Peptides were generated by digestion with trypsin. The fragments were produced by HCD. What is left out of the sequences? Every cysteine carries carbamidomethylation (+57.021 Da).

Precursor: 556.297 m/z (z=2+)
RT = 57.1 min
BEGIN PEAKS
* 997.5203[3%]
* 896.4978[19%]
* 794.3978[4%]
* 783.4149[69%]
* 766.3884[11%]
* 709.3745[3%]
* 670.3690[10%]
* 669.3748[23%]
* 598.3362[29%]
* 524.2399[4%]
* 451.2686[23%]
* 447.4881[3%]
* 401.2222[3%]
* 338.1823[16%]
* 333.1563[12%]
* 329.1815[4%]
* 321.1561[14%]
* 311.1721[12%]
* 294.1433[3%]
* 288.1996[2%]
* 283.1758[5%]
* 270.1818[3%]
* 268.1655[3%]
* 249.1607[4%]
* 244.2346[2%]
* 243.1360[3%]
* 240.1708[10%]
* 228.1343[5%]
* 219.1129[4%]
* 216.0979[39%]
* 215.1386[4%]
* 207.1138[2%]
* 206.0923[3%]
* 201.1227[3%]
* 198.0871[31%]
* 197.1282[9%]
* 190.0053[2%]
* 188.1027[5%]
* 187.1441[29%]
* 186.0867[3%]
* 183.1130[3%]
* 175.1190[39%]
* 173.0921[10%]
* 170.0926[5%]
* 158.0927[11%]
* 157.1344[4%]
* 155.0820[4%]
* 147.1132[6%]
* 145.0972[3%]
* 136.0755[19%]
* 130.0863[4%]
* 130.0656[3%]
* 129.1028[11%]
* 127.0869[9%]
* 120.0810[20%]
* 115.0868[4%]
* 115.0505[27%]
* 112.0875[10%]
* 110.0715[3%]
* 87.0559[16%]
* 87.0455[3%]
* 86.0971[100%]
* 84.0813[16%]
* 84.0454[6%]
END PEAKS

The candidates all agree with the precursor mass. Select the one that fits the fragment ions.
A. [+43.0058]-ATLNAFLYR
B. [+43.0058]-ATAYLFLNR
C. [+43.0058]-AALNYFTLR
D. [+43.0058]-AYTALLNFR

A; [+43.0058]-ATLNAFLYR.

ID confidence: 99%
Labelled peaks:
- 175.1190: y1
- 338.1823: y2
- 451.2686: y3
- 598.3362: y4
- 669.3748: y5
- 783.4149: y6
- 896.4978: y7
- 115.0505: b1
- 216.0979: b2
- 329.1815: b3
- 158.0927: y1-NH3
- 321.1561: y2-NH3
- 766.3884: y6-NH3
- 198.0871: b2-H2O
- 311.1721: b3-H2O
- 87.0559: a1
- 188.1027: a2
- 186.0867: NA internal
- 187.1441: TL-CO internal
- 197.1282: TL-H2O internal
- 215.1386: TL internal
- 219.1129: AF internal
- 228.1343: LN internal
- 333.1563: NAF internal
- 86.0971: imm. L/I
- 112.0875: imm. R-NH3
- 120.0810: imm. F
- 136.0755: imm. Y